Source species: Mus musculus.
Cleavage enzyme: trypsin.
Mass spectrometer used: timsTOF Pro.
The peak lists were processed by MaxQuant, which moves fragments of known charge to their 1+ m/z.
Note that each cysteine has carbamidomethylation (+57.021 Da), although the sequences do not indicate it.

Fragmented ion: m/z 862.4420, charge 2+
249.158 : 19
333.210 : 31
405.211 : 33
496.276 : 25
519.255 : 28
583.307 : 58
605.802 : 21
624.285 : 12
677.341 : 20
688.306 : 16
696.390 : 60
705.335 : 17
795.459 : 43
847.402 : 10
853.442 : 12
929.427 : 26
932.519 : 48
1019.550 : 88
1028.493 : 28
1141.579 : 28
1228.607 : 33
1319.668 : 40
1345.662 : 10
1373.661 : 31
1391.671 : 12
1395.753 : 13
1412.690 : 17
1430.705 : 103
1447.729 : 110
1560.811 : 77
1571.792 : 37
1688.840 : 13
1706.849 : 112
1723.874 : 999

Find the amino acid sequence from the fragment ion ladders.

Precursor m/z = 862.4420, charge = 2+, neutral mass = 1722.869 Da.

y series, C-terminal residue first, counted from water plus a proton (19.018):
y? 333.210: +314.192 = tentatively K + W, order unknown
y? 496.276: +163.066 = Y
y? 583.307: +87.031 = S
y? 696.390: +113.083 = L/I
y? 795.459: +99.069 = V
y? 932.519: +137.060 = H
y? 1019.550: +87.031 = S
y? 1319.668: +300.118 = tentatively H + Y, or N + W, order unknown
y? 1447.729: +128.061 = Q
y? 1560.811: +113.082 = L/I
Interval from the last y ion to the full peptide (MH+): 163.07 = Y

Start at 1.007 (a proton) and follow the b series from the N-terminus:
b? 405.211: +404.204 = a stretch of undetermined residues
b? 519.255: +114.044 = N
b? 705.335: +186.080 = W
b? 929.427: +224.092 = tentatively H + S, order unknown
b? 1028.493: +99.066 = V
b? 1141.579: +113.086 = L/I
b? 1228.607: +87.028 = S
b? 1391.671: +163.064 = Y
Interval from the last b ion to the full peptide (MH+ less H2O): 314.20 = a stretch of undetermined residues

Together the steps give YLQNWSHVLSY<gap 314.192>, with each open stretch written as its mass. Read L as L or I.

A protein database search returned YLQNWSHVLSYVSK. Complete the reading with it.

314.192 Da is VSK, whose residues add up to 314.195.
The peptide's calculated mass is 1722.873 Da.

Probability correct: 99%
Marked peaks: 249.158 -> a2, 333.210 -> y3, 405.211 -> b3, 496.276 -> y4, 519.255 -> b4, 583.307 -> y5, 605.802 -> b10-H2O(2+), 677.341 -> a5, 688.306 -> b5-NH3, 696.390 -> y6, 705.335 -> b5, 795.459 -> y7, 853.442 -> precursor-H2O(2+), 929.427 -> b7, 932.519 -> y8, 1019.550 -> y9, 1028.493 -> b8, 1141.579 -> b9, 1228.607 -> b10, 1319.668 -> y11, 1373.661 -> b11-H2O, 1391.671 -> b11, 1430.705 -> y12-NH3, 1447.729 -> y12, 1560.811 -> y13, 1723.874 -> precursor